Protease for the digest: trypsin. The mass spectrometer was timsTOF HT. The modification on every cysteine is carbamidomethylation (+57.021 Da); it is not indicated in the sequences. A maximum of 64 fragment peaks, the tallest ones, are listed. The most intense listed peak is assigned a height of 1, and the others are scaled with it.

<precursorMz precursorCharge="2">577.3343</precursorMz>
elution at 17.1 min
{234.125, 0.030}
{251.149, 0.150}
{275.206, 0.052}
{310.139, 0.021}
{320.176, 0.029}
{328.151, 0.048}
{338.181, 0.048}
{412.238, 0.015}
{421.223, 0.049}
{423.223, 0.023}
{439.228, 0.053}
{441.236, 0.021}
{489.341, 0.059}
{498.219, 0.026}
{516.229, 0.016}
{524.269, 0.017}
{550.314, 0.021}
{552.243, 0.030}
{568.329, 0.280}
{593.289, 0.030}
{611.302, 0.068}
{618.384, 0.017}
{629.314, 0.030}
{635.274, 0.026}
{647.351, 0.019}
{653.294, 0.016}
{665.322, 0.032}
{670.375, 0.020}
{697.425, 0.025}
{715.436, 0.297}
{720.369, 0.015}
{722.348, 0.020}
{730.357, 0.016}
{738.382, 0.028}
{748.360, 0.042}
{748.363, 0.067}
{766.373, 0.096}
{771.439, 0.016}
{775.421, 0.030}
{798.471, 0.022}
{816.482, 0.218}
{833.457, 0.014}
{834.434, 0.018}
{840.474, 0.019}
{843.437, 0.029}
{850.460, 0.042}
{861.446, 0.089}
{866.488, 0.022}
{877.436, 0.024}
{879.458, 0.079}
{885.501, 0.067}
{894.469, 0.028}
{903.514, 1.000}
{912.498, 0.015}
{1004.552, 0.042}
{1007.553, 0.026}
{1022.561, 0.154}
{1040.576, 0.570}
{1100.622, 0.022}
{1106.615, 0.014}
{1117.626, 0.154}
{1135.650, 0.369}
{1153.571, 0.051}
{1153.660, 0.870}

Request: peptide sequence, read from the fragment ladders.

The precursor's neutral mass is 1152.654 Da, given m/z 577.3343 and charge 2+.

y ladder, read from the C-terminal end, beginning with water plus a proton (19.018):
y2 275.206: +256.188 = tentatively K + K
y4 489.341: +214.135 = a gap (could be L/I + T, in either order)
y5 618.384: +129.043 = E
y6 715.436: +97.052 = P
y7 816.482: +101.046 = T
y8 903.514: +87.032 = S
y9 1040.576: +137.062 = H
Difference between MH+ and the last y ion: 113.09 = L/I

b fragments, read from the N-terminus, starting with one proton (1.007):
b2 251.149: +250.142 = a gap (could be H + L/I, in either order)
b3 338.181: +87.032 = S
b4 439.228: +101.047 = T
b6 665.322: +226.094 = a gap (could be E + P, in either order)
b7 766.373: +101.051 = T
b8 879.458: +113.085 = L/I
b9 1007.553: +128.095 = K
What is left from the last b ion to MH+ less water: 128.10 = K

So the match is LHSTPETIKK, and its mass works out to 1152.650 Da. The mass differences alone cannot distinguish L from I.

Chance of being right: 0.99
Annotation: {"b2+": 251.149, "y2+": 275.206, "internal TPE-H2O": 310.139, "b3-H2O+": 320.176, "internal TPE": 328.151, "b3+": 338.181, "b4-H2O+": 421.223, "b4+": 439.228, "internal PETI": 441.236, "y4+": 489.341, "precursor-H2O++": 568.329, "y5+": 618.384, "b6+": 665.322, "y6-H2O+": 697.425, "y6+": 715.436, "a7+": 738.382, "b7-H2O+": 748.363, "b7+": 766.373, "y7-H2O+": 798.471, "y7+": 816.482, "b8-H2O+": 861.446, "b8+": 879.458, "y8-H2O+": 885.501, "y8+": 903.514, "b9+": 1007.553, "y9-H2O+": 1022.561, "y9+": 1040.576, "precursor+": 1153.660}